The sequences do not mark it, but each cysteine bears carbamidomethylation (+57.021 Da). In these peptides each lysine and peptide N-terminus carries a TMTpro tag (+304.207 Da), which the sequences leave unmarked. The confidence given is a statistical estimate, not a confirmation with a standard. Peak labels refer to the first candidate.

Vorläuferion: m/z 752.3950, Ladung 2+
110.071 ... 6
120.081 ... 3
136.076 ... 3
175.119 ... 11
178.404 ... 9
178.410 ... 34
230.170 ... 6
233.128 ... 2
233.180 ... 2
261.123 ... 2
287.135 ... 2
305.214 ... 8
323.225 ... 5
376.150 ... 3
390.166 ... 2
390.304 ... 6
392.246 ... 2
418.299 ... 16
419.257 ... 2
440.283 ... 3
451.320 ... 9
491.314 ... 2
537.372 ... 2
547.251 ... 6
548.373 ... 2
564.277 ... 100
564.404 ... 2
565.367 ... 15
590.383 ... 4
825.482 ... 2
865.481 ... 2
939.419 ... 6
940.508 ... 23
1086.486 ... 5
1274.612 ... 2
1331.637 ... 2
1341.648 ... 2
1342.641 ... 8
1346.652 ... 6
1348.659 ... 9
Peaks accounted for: 175.119: y1; 564.277: y4; 939.419: y7; 1086.486: y8; 418.299: b1; 565.367: b2; 825.482: b4; 940.508: b5; 287.135: y2-NH3; 547.251: y4-NH3; 390.304: a1; 537.372: a2; 233.128: int PY-CO; 261.123: int PY; 376.150: int PYD; 390.166: int PYE; 120.081: immonium F; 136.076: immonium Y; 305.214: whole tag
Assignment: LFPYDPYER (confidence 98%)
Modifications: only the fixed ones
Elemental formula: C66[13C]7H103N13[15N]2O19
Error: +1.6 ppm
Bond coverage: 5 of 8
Protein: Glutathione S-transferase omega-2 (GSTO2, Q9H4Y5)
Location: 102-110
Taxon: Homo sapiens
Neutral mass: 1502.775 Da

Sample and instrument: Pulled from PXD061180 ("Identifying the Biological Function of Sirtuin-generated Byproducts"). The specimen is from Homo sapiens. Experimental condition: strain: HCT116; material: cell lysate; extract: soluble fraction after 48-58 °C heat gradient; multiplexed treatments: water control, O-acetyl-ADP-ribose, ADP-ribose, nicotinamide, NAD, AMP (1 mM each). Proteolysis was carried out with trypsin. Mass spectrometer Orbitrap Fusion Lumos, fragmentation HCD.